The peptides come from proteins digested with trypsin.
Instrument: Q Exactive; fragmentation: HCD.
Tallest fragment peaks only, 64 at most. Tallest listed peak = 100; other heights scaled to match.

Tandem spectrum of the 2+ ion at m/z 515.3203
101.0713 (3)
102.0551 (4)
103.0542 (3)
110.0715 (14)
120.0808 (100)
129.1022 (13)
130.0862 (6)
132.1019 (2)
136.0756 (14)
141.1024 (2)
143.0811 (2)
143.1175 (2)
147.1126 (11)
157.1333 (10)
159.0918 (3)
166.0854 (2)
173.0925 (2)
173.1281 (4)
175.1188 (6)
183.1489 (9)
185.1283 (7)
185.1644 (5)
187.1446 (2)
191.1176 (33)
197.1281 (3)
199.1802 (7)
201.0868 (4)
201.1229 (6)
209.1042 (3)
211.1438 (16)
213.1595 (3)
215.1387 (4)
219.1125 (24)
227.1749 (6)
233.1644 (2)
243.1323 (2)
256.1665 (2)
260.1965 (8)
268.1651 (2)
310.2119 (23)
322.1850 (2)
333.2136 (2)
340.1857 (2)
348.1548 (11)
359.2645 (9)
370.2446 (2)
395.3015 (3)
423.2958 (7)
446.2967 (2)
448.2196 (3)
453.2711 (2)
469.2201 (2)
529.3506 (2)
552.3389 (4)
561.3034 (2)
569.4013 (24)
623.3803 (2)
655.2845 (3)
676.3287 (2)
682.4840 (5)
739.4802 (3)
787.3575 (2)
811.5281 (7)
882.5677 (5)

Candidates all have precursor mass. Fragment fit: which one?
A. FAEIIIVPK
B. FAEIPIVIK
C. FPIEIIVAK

B

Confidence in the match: 0.99
What each peak is:
120.08 → imm. F
191.12 → a2
219.11 → b2
569.40 → y5
310.21 → int. PIV
211.14 → int. IP
129.10 → y1-H2O
348.15 → b3
147.11 → y1
183.15 → int. IP-CO
359.26 → y3
260.20 → y2
811.53 → y7
423.30 → int. IPIV
130.09 → y1-NH3
882.57 → y8
185.16 → int. IV-CO
682.48 → y6
215.14 → int. EI-CO
201.09 → int. AE
102.06 → imm. E
213.16 → int. IV
453.27 → int. EIPI
243.13 → int. EI
173.09 → int. AE-CO
340.19 → int. EIP